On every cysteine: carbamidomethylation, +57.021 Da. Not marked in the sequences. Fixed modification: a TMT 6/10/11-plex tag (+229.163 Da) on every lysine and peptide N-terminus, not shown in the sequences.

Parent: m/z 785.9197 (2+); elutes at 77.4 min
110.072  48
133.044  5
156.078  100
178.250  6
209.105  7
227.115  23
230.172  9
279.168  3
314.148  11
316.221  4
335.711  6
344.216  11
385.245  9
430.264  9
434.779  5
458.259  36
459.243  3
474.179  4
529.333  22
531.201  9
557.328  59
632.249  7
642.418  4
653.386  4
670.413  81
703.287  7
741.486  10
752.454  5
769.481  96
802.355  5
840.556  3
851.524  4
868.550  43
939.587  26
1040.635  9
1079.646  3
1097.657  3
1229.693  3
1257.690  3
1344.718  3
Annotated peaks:
156.078	y1 +H
227.115	y2 +A
314.148	y3 +S
474.179	y4 +C
531.201	y5 +G
632.249	y6 +T
703.287	y7 +A
802.355	y8 +V
344.216	b1 +N
458.259	b2 +N
557.328	b3 +V
670.413	b4 +L
769.481	b5 +V
868.550	b6 +V
939.587	b7 +A
1040.635	b8 +T
1097.657	b9 +G
1257.690	b10 +C
1344.718	b11 +S
209.105	y2-H2O
653.386	b4-NH3
752.454	b5-NH3
851.524	b6-NH3
1079.646	b9-H2O
316.221	a1
430.264	a2
529.333	a3
642.418	a4
741.486	a5
840.556	a6
1229.693	a10
110.072	Imm-H
133.044	Imm-C(cam)
230.172	cleaved tag
Matches:
  NNVLVVATGCSAH (0.99)
Cleavages seen: 12 of 12 | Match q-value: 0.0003 | Source protein: Carbon monoxide dehydrogenase (Dhaf_0882, B8FX59) | Position in protein: 466-478 | Stretches of unproven order: none

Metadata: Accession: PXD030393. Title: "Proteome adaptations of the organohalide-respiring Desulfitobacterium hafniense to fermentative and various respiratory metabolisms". Sample species: Desulfitobacterium hafniense DCB-2. Sample details: strain: DCB-2; material: cells; extract: OFF-Gel peptide fraction; fraction: 10. Enzyme: trypsin. Acquisition details: instrument Orbitrap Fusion Lumos, fragmentation HCD.